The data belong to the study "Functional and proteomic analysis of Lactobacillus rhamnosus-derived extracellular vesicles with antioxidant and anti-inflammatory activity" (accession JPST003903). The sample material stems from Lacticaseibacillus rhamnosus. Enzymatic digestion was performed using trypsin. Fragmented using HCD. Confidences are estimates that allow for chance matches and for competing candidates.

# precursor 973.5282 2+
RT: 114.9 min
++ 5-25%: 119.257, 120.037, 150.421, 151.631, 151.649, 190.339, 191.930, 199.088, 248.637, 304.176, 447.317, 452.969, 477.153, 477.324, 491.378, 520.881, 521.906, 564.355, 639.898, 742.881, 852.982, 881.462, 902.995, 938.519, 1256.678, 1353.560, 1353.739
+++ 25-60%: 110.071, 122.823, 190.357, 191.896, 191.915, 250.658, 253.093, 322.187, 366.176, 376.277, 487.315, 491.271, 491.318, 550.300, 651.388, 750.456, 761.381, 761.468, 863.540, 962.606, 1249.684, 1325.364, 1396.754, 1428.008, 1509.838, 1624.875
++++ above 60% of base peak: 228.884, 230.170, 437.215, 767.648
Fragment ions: 376.277 is y1 +K[+229.1629], 477.324 is y2 +T, 564.355 is y3 +S, 651.388 is y4 +S, 750.456 is y5 +V, 863.540 is y6 +L, 962.606 is y7 +V, 1249.684 is y10 +GDD, 1396.754 is y11 +F, 1509.838 is y12 +L, 1624.875 is y13 +D, 881.462 is y14²⁺ +H, 322.187 is b3 +AIH, 437.215 is b4 +D, 550.300 is b5 +L, 304.176 is b3-H2O, 366.176 is internal IHD, 110.071 is H immonium, 230.170 is intact tag
Top candidate: AIHDLFGDDVLVSSTK[+229.1629]
Assignment confidence: 0.99
Mods: a TMT 6/10/11-plex tag on K16
Chemical formula: C84[13C]4H141N20[15N]O28
Explained intensity: 42%
Cleavages seen: 12 of 15
Observed mass: 1945.042 Da
Order not shown by the fragments: A1-I2, G7-D9